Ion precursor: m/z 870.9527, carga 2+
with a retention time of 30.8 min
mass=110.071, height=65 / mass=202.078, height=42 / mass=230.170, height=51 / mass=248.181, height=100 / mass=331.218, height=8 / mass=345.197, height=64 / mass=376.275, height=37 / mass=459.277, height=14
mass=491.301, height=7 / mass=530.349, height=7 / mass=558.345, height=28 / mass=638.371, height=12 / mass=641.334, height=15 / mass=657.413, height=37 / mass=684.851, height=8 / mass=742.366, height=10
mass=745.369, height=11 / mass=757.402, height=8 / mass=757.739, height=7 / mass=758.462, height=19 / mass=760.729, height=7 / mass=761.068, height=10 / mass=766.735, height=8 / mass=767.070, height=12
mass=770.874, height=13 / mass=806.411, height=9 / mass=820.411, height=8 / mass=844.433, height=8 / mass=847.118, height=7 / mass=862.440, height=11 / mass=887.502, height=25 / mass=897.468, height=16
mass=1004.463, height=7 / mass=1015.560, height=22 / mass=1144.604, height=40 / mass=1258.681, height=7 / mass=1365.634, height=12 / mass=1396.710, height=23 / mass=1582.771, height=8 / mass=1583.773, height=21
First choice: [TMT6plex]-N[Deamidated]SQNAVC[Carbamidomethyl]VFDK[TMT6plex]
ID confidence: 99%
Modifications: a TMT 6/10/11-plex tag on the N-terminus, deamidation on N1, carbamidomethylation on C7 and a TMT 6/10/11-plex tag on K11 | Elemental formula: C69[13C]8H123N17[15N]2O24S | Theoretical neutral mass: 1739.8918 Da | Mass error: -0.6 ppm | Share of listed intensity explained: 31% | Backbone bonds with an ion: 7 of 10 | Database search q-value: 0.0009 | Observed mass: 1739.891 Da | Order not shown by the fragments: S2-A5
Matched peaks:
- 376.275: y1
- 491.301: y2
- 638.371: y3
- 897.468: y5
- 1396.710: y10
- 345.197: b1
- 745.369: b5
- 844.433: b6
- 1004.463: b7
- 1365.634: b10
- 862.440: prec-NH3 2+
- 230.170: intact tag

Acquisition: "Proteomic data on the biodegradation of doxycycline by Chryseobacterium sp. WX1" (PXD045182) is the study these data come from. The material is from Chryseobacterium sp. P567. Sample conditions: strain: WX1; material: cells; time: 24 h; medium: doxycycline degradation medium. enzyme=trypsin. Precursors were fragmented using HCD; instrument: Orbitrap Exploris 480.